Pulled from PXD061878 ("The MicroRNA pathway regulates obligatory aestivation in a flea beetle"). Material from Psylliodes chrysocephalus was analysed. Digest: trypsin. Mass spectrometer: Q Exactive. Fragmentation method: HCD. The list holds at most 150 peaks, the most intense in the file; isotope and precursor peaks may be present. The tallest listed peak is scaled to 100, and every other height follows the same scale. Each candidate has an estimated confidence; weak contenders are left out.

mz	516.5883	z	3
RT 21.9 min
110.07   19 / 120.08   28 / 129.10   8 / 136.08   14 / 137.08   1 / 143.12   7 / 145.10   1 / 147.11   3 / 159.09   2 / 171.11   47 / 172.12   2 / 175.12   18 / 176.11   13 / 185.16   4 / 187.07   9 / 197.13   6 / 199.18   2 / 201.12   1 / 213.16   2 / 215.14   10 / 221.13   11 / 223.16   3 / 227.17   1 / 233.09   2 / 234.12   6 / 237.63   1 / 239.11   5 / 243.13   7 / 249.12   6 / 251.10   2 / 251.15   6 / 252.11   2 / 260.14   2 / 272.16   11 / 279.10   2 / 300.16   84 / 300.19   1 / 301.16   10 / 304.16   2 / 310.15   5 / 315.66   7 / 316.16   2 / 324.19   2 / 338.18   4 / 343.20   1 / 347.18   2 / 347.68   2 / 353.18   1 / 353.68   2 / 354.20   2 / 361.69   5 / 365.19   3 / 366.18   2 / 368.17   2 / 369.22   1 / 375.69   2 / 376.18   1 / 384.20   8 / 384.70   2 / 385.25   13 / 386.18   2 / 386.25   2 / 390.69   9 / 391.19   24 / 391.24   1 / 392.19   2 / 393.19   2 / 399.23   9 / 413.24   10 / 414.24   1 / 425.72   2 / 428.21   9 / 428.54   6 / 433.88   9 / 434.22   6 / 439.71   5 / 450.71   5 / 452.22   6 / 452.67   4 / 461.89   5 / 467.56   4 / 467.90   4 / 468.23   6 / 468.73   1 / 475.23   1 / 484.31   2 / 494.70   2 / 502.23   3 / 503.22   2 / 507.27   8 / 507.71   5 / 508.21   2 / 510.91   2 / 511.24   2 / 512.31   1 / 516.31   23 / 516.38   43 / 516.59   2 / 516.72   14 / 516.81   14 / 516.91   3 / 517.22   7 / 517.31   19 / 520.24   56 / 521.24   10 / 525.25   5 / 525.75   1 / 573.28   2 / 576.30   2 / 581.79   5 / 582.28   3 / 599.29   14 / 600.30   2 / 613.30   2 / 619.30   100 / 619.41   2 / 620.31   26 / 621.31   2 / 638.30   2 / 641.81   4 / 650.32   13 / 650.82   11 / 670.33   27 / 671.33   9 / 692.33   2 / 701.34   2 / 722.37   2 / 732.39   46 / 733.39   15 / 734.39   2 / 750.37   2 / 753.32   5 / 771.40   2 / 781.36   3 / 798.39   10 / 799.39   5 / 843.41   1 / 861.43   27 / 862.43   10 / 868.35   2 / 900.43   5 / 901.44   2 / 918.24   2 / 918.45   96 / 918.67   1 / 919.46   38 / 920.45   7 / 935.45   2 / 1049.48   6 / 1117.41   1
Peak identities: [(175.12, "y1 +R"), (338.18, "y2 +Y"), (452.22, "y3 +N"), (599.29, "y4 +F"), (300.16, "y4 2+"), (670.33, "y5 +A"), (798.39, "y6 +Q"), (935.45, "y7 +H"), (468.23, "y7 2+"), (1049.48, "y8 +N"), (525.25, "y8 2+"), (581.79, "y9 2+ +L"), (650.32, "y10 2+ +H"), (433.88, "y10 3+"), (467.56, "y11 3+ +T"), (249.12, "b2 +FT"), (386.18, "b3 +H"), (750.37, "b6 +LNH"), (375.69, "b6 2+"), (439.71, "b7 2+ +Q"), (475.23, "b8 2+ +A"), (434.22, "y3-H2O"), (781.36, "y6-NH3"), (573.28, "y9-NH3 2+"), (641.81, "y10-NH3 2+"), (692.33, "y11-NH3 2+"), (368.17, "b3-H2O"), (221.13, "a2"), (722.37, "a6"), (510.91, "parent-NH3 3+"), (516.59, "parent 3+"), (365.19, "int. HLN"), (110.07, "imm H"), (120.08, "imm F"), (136.08, "imm Y"), (137.08, "imm Y isotope"), (467.90, "y11 3+ isotope"), (468.73, "y7 2+ isotope"), (525.75, "y8 2+ isotope"), (600.30, "y4 isotope"), (650.82, "y10 2+ isotope"), (671.33, "y5 isotope"), (799.39, "y6 isotope")]
Peptide matches:
1. FTHLNHQAFNYR (0.99)
Calculated monoisotopic mass: 1546.7429 Da | Explained intensity: 28% | Source protein: Tyrosinase copper-binding domain-containing protein (PSYICH_LOCUS2862, A0A9P0CNQ5) | Neutral mass: 1546.743 Da | Order taken from the database: none